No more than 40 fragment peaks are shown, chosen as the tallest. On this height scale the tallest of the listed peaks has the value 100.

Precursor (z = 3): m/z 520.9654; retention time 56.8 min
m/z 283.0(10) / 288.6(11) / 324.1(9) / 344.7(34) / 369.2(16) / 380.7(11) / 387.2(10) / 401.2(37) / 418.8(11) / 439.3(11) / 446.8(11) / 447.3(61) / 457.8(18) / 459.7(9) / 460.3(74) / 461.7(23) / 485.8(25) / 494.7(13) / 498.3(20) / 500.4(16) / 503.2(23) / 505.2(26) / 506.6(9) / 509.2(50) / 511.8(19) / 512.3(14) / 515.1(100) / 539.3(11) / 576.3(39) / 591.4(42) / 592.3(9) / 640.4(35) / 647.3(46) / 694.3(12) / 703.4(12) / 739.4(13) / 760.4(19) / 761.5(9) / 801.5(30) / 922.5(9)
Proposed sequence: [TMTpro]-TGAGPLLAHTYR [0.99]
Molecular formula: C64[13C]7H114N18[15N]2O19 | Matched intensity: 45% | Cleavages seen: 6 of 11 | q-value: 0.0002 | Species: Streptomyces formicae
Marked peaks: y4^2+ (288.6); y5^2+ or y8^3+ (324.1); y6^2+ (380.7); b6^2+ (401.2); y3 (439.3); b7^2+ (457.8); y8^2+ (485.8); precursor-H2O^3+ (515.1); y4 (576.3); b4 (591.4); b4 M+1 (592.3); y5 (647.3); b11^2+ (694.3); y6 (760.4); y6 M+1 (761.5); b6 (801.5)

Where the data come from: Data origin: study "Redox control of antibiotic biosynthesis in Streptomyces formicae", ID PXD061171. Taxon: Streptomyces formicae. The sample: material: whole-cell biomass; medium: SFM agar; time: 5 days growth. The protease here was trypsin. Acquisition: CID on Orbitrap Eclipse. Low-resolution MS/MS; allow 0.5 m/z on fragment masses.